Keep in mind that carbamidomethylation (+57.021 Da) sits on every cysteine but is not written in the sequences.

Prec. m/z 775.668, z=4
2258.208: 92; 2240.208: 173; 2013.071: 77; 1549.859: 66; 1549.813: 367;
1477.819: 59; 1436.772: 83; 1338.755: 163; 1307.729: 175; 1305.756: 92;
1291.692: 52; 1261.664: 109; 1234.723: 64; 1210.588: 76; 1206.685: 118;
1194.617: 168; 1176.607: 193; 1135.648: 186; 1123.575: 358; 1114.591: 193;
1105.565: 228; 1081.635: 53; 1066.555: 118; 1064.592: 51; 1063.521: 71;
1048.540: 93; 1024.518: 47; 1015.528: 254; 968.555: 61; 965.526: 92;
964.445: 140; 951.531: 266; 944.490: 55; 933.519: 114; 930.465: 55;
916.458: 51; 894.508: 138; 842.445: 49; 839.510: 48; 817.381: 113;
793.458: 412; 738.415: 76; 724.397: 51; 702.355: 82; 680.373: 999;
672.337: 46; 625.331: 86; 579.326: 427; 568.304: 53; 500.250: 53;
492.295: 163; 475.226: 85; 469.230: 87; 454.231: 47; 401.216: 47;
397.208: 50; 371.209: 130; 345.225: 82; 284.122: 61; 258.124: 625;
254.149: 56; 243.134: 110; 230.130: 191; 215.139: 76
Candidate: AWLETAGINILRPELEVAGDGTLTSFAVR
Confidence in the match: 0.99
Could also be: none
Modified residues: none
Formula: C139H223N37O43
Calculated monoisotopic mass: 3098.6400 Da
Explained intensity: 63%
Observed mass: 3098.643 Da
Order not shown by the fragments: A1-W2, T5-A6, G7-I8, N9-R12, P13-V17, A27-R29
Fragment assignments:
2258.208: 92 <y21>; 2240.208: 173 <y21-H2O>; 2013.071: 77 <y19-H2O>; 1549.859: 66 <?>; 1549.813: 367 <?>;
1477.819: 59 <?>; 1436.772: 83 <?>; 1338.755: 163 <b12>; 1307.729: 175 <?>; 1305.756: 92 <?>;
1291.692: 52 <y25-H2O^2>; 1261.664: 109 <?>; 1234.723: 64 <?>; 1210.588: 76 <?>; 1206.685: 118 <?>;
1194.617: 168 <y12>; 1176.607: 193 <y12-H2O>; 1135.648: 186 <?>; 1123.575: 358 <y11>; 1114.591: 193 <?>;
1105.565: 228 <y11-H2O>; 1081.635: 53 <?>; 1066.555: 118 <y10>; 1064.592: 51 <?>; 1063.521: 71 <?>;
1048.540: 93 <y10-H2O>; 1024.518: 47 <?>; 1015.528: 254 <?>; 968.555: 61 <?>; 965.526: 92 <?>;
964.445: 140 <?>; 951.531: 266 <y9>; 944.490: 55 <?>; 933.519: 114 <y9-H2O>; 930.465: 55 <?>;
916.458: 51 <?>; 894.508: 138 <y8>; 842.445: 49 <b8>; 839.510: 48 <?>; 817.381: 113 <?>;
793.458: 412 <y7>; 738.415: 76 <?>; 724.397: 51 <?>; 702.355: 82 <?>; 680.373: 999 <y6>;
672.337: 46 <b6>; 625.331: 86 <?>; 579.326: 427 <y5>; 568.304: 53 <?>; 500.250: 53 <b4>;
492.295: 163 <y4>; 475.226: 85 <?>; 469.230: 87 <int PELE>; 454.231: 47 <?>; 401.216: 47 <?>;
397.208: 50 <?>; 371.209: 130 <b3>; 345.225: 82 <y3>; 284.122: 61 <?>; 258.124: 625 <b2>;
254.149: 56 <?>; 243.134: 110 <int LE>; 230.130: 191 <a2>; 215.139: 76 <int TL>

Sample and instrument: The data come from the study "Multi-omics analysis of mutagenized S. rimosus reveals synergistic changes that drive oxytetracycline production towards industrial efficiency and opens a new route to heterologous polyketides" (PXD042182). The sample was taken from Streptomyces rimosus subsp. rimosus. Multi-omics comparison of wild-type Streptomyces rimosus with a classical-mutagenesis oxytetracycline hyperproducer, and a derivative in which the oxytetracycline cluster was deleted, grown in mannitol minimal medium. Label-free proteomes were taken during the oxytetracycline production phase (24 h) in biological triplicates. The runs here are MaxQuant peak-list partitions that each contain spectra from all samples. Sample details: material: cells. enzyme=trypsin. Instrument: Q Exactive HF. Fragments with a clear isotope pattern were recalculated as singly charged ions.